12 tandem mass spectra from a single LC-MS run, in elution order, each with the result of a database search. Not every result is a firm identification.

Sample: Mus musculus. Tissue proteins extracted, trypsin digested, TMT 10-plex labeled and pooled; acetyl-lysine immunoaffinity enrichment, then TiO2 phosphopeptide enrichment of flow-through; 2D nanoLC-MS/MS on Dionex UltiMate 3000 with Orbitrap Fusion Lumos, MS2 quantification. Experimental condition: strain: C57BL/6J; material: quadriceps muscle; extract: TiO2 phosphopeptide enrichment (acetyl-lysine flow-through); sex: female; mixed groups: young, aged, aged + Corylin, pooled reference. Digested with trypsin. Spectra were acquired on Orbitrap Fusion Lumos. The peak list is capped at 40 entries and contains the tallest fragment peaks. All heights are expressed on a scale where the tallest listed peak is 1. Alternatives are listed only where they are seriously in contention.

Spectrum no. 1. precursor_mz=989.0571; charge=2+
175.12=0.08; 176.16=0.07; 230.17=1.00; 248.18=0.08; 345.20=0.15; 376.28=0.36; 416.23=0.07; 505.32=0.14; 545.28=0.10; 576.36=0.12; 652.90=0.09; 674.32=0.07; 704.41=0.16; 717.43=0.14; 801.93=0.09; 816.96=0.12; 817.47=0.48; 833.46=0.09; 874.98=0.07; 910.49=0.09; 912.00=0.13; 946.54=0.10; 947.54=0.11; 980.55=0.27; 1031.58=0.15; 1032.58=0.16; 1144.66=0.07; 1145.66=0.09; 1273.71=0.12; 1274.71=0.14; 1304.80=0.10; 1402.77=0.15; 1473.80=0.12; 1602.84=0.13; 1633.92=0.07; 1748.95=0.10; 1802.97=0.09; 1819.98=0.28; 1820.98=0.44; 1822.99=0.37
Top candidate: [+229.1629]-DAQ[+0.9840]EK[+229.1629]LEQAEK[+229.1629]
Confidence: 0.99
Precursor mass error: -1.9 ppm | Intensity explained: 53% | Bond coverage: 10 of 10 | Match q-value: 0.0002 | From protein: Tropomyosin beta chain (Tpm2, P58774) | Measured neutral mass: 1976.100 Da
Fragment ions: y1+ at 376.28, y2+ at 505.32, y3+ at 576.36, y4+ at 704.41, y5+ at 833.46, y6+ at 946.54, y10++ at 816.96, b1+ at 345.20, b2+ at 416.23, b3+ at 545.28, b4+ at 674.32, b5+ at 1031.58, b6+ at 1144.66, b7+ at 1273.71, precursor-NH3++ at 980.55, whole tag at 230.17, y6+ iso1 at 947.54, b5+ iso1 at 1032.58, b6+ iso1 at 1145.66, b7+ iso1 at 1274.71

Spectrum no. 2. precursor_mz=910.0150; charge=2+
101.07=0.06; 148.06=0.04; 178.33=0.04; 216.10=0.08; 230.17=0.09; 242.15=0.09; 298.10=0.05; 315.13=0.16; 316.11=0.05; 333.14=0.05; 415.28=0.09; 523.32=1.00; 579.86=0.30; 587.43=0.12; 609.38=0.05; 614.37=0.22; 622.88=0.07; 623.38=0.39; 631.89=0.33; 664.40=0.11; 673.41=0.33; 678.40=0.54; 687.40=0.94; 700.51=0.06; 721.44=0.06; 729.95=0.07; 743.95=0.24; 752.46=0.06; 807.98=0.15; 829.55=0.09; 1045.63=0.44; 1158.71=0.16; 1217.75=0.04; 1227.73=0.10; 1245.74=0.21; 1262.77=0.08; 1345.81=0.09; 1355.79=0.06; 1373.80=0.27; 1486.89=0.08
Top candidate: [+229.1629]-K[+229.1629]LETDISQIQGE
Confidence: 0.99
Precursor mass error: +0.8 ppm | Intensity explained: 69% | Bond coverage: 10 of 11 | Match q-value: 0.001 | Measured neutral mass: 1818.015 Da
Fragment ions: y1+ at 148.06, y3+ at 333.14, b1+ at 587.43, b2+ at 700.51, b3+ at 829.55, b5+ at 1045.63, b6+ at 1158.71, b6++ at 579.86, b7+ at 1245.74, b7++ at 623.38, b8+ at 1373.80, b8++ at 687.40, b9+ at 1486.89, b9++ at 743.95, b10++ at 807.98, y3-H2O+ at 315.13, y3-NH3+ at 316.11, b7-H2O+ at 1227.73, b7-H2O++ at 614.37, b8-H2O+ at 1355.79, b8-H2O++ at 678.40, a7+ at 1217.75, a8+ at 1345.81, internal SQ at 216.10, internal QI at 242.15, Imm-Q at 101.07, whole tag at 230.17

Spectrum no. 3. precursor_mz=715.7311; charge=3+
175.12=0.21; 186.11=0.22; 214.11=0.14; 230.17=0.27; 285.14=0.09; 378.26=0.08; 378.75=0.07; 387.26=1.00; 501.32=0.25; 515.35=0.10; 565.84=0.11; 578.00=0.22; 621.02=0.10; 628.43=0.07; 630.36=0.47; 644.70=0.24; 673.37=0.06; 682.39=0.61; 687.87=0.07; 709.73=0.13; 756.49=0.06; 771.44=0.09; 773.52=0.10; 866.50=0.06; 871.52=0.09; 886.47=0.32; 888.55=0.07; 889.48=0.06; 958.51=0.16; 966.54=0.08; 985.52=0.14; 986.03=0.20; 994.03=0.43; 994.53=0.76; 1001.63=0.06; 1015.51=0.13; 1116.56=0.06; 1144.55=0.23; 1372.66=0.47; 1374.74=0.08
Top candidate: [+229.1629]-IAEK[+100.0160]DEEIDQLK[+229.1629]R
Confidence: 0.85
Next best: none of these (prob. 0.15)
Precursor mass error: -0.7 ppm | Intensity explained: 54% | Bond coverage: 7 of 12 | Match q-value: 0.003 | Measured neutral mass: 2144.171 Da
Fragment ions: y1+ at 175.12, y4+ at 773.52, y4++ at 387.26, y5+ at 888.55, y6+ at 1001.63, y6++ at 501.32, y7++ at 565.84, y8++ at 630.36, y9+ at 1374.74, y9++ at 687.87, b4+ at 771.44, b5+ at 886.47, b6+ at 1015.51, b7+ at 1144.55, b9+ at 1372.66, y3-NH3+ at 628.43, y4-NH3+ at 756.49, y4-NH3++ at 378.75, y5-NH3+ at 871.52, a7+ at 1116.56, precursor-H2O+++ at 709.73, whole tag at 230.17

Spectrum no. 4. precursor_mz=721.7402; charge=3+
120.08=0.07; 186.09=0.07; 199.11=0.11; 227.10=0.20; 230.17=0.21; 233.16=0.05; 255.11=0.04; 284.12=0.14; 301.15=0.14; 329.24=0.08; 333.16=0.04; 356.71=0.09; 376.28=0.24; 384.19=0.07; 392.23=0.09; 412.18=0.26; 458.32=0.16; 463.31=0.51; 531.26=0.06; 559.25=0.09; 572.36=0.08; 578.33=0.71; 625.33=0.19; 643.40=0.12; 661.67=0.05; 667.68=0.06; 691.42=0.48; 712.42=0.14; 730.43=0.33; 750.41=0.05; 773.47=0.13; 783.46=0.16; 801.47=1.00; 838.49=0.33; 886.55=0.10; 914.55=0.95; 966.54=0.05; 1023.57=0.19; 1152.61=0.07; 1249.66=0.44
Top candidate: no confident match
Measured neutral mass: 2162.199 Da

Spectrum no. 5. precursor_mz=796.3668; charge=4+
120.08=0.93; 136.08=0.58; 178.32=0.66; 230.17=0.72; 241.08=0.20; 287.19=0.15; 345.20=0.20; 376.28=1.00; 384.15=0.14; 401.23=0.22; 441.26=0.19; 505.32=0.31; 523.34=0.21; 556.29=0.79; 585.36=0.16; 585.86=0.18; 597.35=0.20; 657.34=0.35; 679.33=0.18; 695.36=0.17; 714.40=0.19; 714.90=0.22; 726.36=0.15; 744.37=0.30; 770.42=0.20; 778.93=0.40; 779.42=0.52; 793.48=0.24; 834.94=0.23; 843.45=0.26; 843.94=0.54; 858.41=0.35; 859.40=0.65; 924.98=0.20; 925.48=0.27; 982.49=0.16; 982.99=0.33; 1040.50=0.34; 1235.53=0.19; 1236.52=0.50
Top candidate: [+229.1629]-GPGDTSNFDDYEEEEIRVS[+79.9663]INEK[+229.1629] with an M+1 precursor
Confidence: 0.98
Intensity explained: 66% | Bond coverage: 9 of 22 | From protein: cAMP-dependent protein kinase catalytic subunit alpha (Prkaca, P05132) | Measured neutral mass: 3181.438 Da (M+1 peak)
Fragment ions: y1+ at 376.28, y2+ at 505.32, b1+ at 287.19, b3+ at 441.26, b4+ at 556.29, b5+ at 657.34, b6+ at 744.37, b7+ at 858.41, b10+ at 1235.53, y5-H3PO4++ at 401.23, y8-H3PO4++ at 585.36, y10-H3PO4++ at 714.40, y11-H3PO4++ at 778.93, y12-H3PO4++ at 843.45, y13-H3PO4++ at 924.98, y14-H3PO4++ at 982.49, b6-H2O+ at 726.36, Imm-F at 120.08, Imm-Y at 136.08, whole tag at 230.17, y10-H3PO4++ iso1 at 714.90, y11-H3PO4++ iso1 at 779.42, y12-H3PO4++ iso1 at 843.94, y13-H3PO4++ iso1 at 925.48

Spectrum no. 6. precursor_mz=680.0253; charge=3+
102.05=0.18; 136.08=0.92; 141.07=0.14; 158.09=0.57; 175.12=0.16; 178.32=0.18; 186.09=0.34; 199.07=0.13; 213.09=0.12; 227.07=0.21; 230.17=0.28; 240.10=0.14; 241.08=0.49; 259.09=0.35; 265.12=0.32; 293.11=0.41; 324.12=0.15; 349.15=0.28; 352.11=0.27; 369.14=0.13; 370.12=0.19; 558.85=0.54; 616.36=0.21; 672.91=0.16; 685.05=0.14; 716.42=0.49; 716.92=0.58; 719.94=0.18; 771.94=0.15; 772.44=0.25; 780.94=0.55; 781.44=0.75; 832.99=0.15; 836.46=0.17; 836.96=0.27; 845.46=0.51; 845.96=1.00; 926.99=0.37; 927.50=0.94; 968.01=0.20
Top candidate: NAYEESLDQLETLK[+229.1629]R
Confidence: 0.99
Precursor mass error: -2.0 ppm | Intensity explained: 76% | Bond coverage: 8 of 14 | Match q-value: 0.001 | Measured neutral mass: 2037.054 Da
Fragment ions: y1+ at 175.12, y7++ at 558.85, y8++ at 616.36, y9++ at 672.91, y10++ at 716.42, y11++ at 780.94, y12++ at 845.46, y13++ at 926.99, b2+ at 186.09, b3+ at 349.15, y11-H2O++ at 771.94, y12-H2O++ at 836.46, a2+ at 158.09, internal EE-H2O at 241.08, internal EE at 259.09, internal YE-CO at 265.12, internal YE at 293.11, Imm-E at 102.05, Imm-Y at 136.08, whole tag at 230.17, y10++ iso1 at 716.92, y11-H2O++ iso1 at 772.44, y11++ iso1 at 781.44, y12-H2O++ iso1 at 836.96, y12++ iso1 at 845.96

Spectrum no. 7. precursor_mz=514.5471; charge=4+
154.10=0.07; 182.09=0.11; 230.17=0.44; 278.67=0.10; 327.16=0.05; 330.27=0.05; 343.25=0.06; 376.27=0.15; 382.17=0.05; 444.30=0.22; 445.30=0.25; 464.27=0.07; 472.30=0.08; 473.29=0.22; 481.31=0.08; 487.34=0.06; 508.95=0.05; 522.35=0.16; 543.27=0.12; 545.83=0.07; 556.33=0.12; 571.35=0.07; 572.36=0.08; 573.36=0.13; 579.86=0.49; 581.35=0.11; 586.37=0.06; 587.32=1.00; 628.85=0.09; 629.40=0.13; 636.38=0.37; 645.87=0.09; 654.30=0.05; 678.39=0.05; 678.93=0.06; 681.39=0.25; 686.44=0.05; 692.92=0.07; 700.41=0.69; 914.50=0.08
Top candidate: [+229.1629]-LQ[+0.9840]DLVDK[+229.1629]LQS[+79.9663]K[+229.1629]
Confidence: 0.90
Precursor mass error: -2.0 ppm | Intensity explained: 78% | Bond coverage: 10 of 10 | From protein: Myosin-1 (Myh1, Q5SX40) | Measured neutral mass: 2054.159 Da
Fragment ions: y1+ at 376.27, y2+ at 543.27, y6++ at 628.85, y7++ at 678.39, b1+ at 343.25, b2+ at 472.30, b3+ at 587.32, b4+ at 700.41, b6+ at 914.50, b7++ at 636.38, b8++ at 692.92, y2-H3PO4+ at 445.30, y3-H3PO4+ at 573.36, y3-NH3+ at 654.30, y3-H2O++ at 327.16, y4-H3PO4+ at 686.44, y5-H3PO4++ at 522.35, y6-H3PO4++ at 579.86, y7-H3PO4++ at 629.40, a2+ at 444.30, internal DK[+229.1629] at 473.29, internal VDK[+229.1629] at 572.36, internal DK[+229.1629]L at 586.37, whole tag at 230.17

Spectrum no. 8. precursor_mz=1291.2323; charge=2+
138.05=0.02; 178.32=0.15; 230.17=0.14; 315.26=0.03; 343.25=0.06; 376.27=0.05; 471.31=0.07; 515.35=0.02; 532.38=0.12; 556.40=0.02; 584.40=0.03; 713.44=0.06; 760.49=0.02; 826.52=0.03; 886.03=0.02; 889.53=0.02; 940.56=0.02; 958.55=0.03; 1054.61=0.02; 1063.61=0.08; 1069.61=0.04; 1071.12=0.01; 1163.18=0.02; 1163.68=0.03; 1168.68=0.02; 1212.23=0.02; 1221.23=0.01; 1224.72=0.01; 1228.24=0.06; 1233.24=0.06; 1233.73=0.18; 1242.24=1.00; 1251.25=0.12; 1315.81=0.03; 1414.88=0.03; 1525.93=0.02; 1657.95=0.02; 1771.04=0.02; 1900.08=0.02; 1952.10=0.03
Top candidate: [+229.1629]-IQLELNQ[+0.9840]VK[+229.1629]S[+79.9663]EIDRK[+229.1629]
Confidence: 0.85
Next best: none of these (prob. 0.15)
Precursor mass error: +0.2 ppm | Intensity explained: 73% | Bond coverage: 13 of 14 | Measured neutral mass: 2580.450 Da
Fragment ions: y1+ at 376.27, y2+ at 532.38, y4+ at 760.49, y5+ at 889.53, b1+ at 343.25, b2+ at 471.31, b3+ at 584.40, b4+ at 713.44, b5+ at 826.52, b6+ at 940.56, b7+ at 1069.61, b8+ at 1168.68, b9+ at 1525.93, y2-NH3+ at 515.35, y6-H3PO4+ at 958.55, y7-H3PO4+ at 1315.81, y8-H3PO4+ at 1414.88, y10-H3PO4+ at 1657.95, y11-H3PO4+ at 1771.04, y11-H3PO4++ at 886.03, y12-H3PO4+ at 1900.08, y14-H3PO4++ at 1071.12, b13-H3PO4+ at 1952.10, b14-H3PO4++ at 1054.61, a1+ at 315.26, a3+ at 556.40, precursor-H3PO4++ at 1242.24, whole tag at 230.17

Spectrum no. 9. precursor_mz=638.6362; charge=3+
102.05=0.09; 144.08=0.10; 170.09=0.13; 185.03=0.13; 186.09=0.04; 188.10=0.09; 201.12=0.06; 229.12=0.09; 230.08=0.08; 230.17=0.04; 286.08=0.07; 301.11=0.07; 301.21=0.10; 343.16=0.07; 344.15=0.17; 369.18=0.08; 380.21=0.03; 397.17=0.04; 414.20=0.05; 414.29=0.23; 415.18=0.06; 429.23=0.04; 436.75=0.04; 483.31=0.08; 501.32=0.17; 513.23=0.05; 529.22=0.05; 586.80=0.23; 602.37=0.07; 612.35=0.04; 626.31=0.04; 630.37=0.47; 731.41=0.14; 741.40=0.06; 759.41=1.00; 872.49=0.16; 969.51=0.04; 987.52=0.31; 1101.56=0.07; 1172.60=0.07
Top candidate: [+229.1629]-AISEELDNALNDIT[+79.9663]S
Confidence: 0.65
Next best: [+229.1629]-AISEELDNALNDITS[+79.9663] (prob. 0.30)
From protein: Tropomyosin beta chain (Tpm2, P58774) | Measured neutral mass: 1912.887 Da
Fragment ions (top candidate): b1+ at 301.21, b2+ at 414.29, b3+ at 501.32, b4+ at 630.37, b5+ at 759.41, b6+ at 872.49, b7+ at 987.52, b8+ at 1101.56, b9+ at 1172.60, b3-H2O+ at 483.31, b4-H2O+ at 612.35, b5-H2O+ at 741.40, b7-H2O+ at 969.51, a4+ at 602.37, a5+ at 731.41, internal NA at 186.09, internal IS at 201.12, internal LD at 229.12, internal DN at 230.08, internal DNA at 301.11, internal LDN at 343.16, internal LDNA at 414.20, Imm-E at 102.05, whole tag at 230.17

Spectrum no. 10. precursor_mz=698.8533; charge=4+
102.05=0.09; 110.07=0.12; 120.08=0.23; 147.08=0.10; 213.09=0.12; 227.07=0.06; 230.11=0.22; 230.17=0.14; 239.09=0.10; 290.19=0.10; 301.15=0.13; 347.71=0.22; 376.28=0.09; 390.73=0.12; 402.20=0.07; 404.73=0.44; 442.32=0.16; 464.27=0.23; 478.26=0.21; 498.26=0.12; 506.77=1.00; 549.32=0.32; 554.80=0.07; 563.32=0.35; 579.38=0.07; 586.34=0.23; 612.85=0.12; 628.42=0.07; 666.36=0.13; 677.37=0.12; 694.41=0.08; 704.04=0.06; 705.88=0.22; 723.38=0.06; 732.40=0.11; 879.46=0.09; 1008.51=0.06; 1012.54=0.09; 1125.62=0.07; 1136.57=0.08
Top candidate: [+229.1629]-VIHDNFGIVEGLM[+15.9949]TTVHAITAT[+79.9663]Q
Confidence: 0.95
Precursor mass error: +0.8 ppm | Intensity explained: 71% | Bond coverage: 11 of 22 | Measured neutral mass: 2791.384 Da
Fragment ions: y1+ at 147.08, b2+ at 442.32, b3+ at 579.38, b3++ at 290.19, b4+ at 694.41, b4++ at 347.71, b5++ at 404.73, b6++ at 478.26, b7+ at 1012.54, b7++ at 506.77, b8+ at 1125.62, b8++ at 563.32, b9++ at 612.85, b10++ at 677.37, b11++ at 705.88, y2-H3PO4+ at 230.11, y3-H3PO4+ at 301.15, y4-H3PO4+ at 402.20, y7-H3PO4+ at 723.38, b7-NH3++ at 498.26, b8-NH3++ at 554.80, Imm-E at 102.05, Imm-H at 110.07, Imm-F at 120.08, whole tag at 230.17

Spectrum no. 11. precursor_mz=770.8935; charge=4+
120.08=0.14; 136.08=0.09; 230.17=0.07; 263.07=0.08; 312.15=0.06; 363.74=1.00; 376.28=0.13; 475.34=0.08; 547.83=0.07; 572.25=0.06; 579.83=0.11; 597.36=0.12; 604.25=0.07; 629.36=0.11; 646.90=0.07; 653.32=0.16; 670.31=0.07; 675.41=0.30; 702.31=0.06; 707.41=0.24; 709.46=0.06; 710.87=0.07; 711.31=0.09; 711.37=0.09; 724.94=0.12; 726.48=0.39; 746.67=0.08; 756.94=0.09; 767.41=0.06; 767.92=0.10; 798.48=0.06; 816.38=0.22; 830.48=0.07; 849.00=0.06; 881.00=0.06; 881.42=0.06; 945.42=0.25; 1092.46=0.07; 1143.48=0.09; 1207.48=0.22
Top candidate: [+229.1629]-FM[+31.9898]EYEMDLTFVGVVGM[+15.9949]LDPPRK[+229.1629]
Confidence: 0.25
Next best: [+229.1629]-FMEYEM[+31.9898]DLTFVGVVGM[+15.9949]LDPPRK[+229.1629] (prob. 0.10); none of these (prob. 0.65)
Measured neutral mass: 3079.545 Da
Fragment ions (top candidate): y1+ at 376.28, y4+ at 726.48, y4++ at 363.74, y8++ at 579.83, y9++ at 629.36, y11++ at 707.41, y12++ at 756.94, y13++ at 830.48, y14++ at 881.00, b6+ at 1092.46, b7+ at 1207.48, y4-NH3+ at 709.46, y8-CH4SO++ at 547.83, y9-CH4SO++ at 597.36, y11-CH4SO++ at 675.41, y12-CH4SO++ at 724.94, y13-CH4SO++ at 798.48, y14-CH4SO++ at 849.00, Imm-F at 120.08, Imm-Y at 136.08, whole tag at 230.17

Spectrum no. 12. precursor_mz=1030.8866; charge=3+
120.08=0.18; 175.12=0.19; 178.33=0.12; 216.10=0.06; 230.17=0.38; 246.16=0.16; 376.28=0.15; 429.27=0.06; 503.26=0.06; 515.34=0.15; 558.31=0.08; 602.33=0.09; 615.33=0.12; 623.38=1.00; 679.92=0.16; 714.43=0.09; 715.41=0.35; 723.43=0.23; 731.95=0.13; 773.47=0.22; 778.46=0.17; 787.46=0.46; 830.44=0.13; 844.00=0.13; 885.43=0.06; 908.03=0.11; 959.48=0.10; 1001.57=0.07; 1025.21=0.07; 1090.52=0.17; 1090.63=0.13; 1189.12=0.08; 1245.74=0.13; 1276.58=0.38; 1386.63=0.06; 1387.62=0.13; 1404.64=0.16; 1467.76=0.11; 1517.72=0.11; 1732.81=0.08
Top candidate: [+229.1629]-K[+72.0211]K[+229.1629]LETDISQIQGEMEDIVQEAR
Confidence: 0.60
Next best: none of these (prob. 0.40)
Measured neutral mass: 3089.638 Da
Fragment ions: y1+ at 175.12, y2+ at 246.16, y4+ at 503.26, y5+ at 602.33, y6+ at 715.41, y7+ at 830.44, y8+ at 959.48, y9+ at 1090.52, y11+ at 1276.58, y12+ at 1404.64, y13+ at 1517.72, y15+ at 1732.81, b4++ at 515.34, b6+ at 1245.74, b6++ at 623.38, b7++ at 679.92, b8++ at 723.43, b9++ at 787.46, b10++ at 844.00, b11++ at 908.03, y12-H2O+ at 1386.63, y12-NH3+ at 1387.62, b8-H2O++ at 714.43, b9-H2O++ at 778.46, precursor-NH3+++ at 1025.21, internal SQ at 216.10, whole tag at 230.17